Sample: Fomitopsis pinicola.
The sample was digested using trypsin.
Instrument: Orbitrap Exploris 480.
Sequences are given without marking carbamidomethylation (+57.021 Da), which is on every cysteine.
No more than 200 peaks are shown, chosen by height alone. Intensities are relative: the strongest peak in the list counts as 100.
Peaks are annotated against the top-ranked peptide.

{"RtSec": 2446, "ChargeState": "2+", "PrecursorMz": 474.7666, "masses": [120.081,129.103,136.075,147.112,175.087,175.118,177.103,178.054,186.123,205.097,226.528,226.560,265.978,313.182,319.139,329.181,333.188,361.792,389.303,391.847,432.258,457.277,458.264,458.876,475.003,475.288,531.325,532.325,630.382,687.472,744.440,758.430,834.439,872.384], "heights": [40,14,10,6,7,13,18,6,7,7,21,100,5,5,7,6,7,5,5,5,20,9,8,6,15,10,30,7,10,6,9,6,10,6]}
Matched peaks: 175.118 = y1+, 333.188 = y3+, 432.258 = y4+, 531.325 = y5+, 744.440 = y7+, 205.097 = b2+, 319.139 = b3+, 177.103 = a2+, 120.081 = immonium F, 532.325 = y5+ M+1
Interpretation: GFNVVVSAR 0.99
PTMs: none
Formula: C42H69N13O12
Theoretical neutral mass: 947.5189 Da
Mass error: -0.2 ppm
Explained intensity: 36%
Bond coverage: 6 of 8
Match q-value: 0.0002
Neutral mass: 947.519 Da